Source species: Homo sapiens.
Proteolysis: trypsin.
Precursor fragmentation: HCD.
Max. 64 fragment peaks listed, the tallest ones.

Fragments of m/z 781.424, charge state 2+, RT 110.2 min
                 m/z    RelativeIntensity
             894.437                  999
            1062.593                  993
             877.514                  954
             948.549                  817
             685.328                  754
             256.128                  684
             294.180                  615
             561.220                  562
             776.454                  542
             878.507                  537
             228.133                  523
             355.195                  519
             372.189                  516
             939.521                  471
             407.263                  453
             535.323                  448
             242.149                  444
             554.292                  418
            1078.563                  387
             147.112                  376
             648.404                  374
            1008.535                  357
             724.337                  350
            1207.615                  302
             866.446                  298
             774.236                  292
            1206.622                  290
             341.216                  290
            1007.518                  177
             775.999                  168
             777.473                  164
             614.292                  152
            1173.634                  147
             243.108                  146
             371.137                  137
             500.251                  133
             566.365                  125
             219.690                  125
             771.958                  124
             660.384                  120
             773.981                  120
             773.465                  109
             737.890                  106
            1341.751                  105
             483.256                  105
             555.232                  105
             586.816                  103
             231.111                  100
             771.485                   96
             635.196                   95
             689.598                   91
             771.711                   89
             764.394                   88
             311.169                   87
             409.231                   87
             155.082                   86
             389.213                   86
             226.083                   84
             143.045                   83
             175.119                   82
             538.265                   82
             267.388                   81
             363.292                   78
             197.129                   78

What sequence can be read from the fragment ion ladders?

A neutral mass of 1560.833 Da follows from the precursor at m/z 781.424 with charge 2+.

y series | from C-terminus | start H2O + H+ (19.018):
y1 147.112: +128.094 = K
y2 294.180: +147.068 = F
y3 407.263: +113.083 = L/I
y4 535.323: +128.060 = Q
y5 648.404: +113.081 = L/I
y6 776.454: +128.050 = Q
y7 877.514: +101.060 = T
y8 948.549: +71.035 = A
y9 1062.593: +114.044 = N
From the final y ion to the whole peptide (MH+): 499.25 = a stretch of undetermined residues

b series from the N-terminal end, starting value H+ (1.007):
b? 372.189: +371.182 = a stretch of undetermined residues
b? 500.251: +128.062 = Q
b? 614.292: +114.041 = N
b? 685.328: +71.036 = A

These singly charged ions give only part of the sequence: [371.182]QNATQLQLFK. Any L could be I.

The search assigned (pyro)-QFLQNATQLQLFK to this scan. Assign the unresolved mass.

(pyro)-QFL weighs 371.185, for the gap of 371.182.
Calculated mass 1560.830 Da; observed 1560.833 Da.

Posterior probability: 99%
Matched peaks: 147.112 (y1), 231.111 (a2), 242.149 (int. LQ), 243.108 (int. QN), 294.180 (y2), 372.189 (b3), 407.263 (y3), 500.251 (b4), 535.323 (y4), 586.816 (y10-18^2), 614.292 (b5), 648.404 (y5), 685.328 (b6), 776.454 (y6), 877.514 (y7), 948.549 (y8), 1062.593 (y9), 1173.634 (y10-17)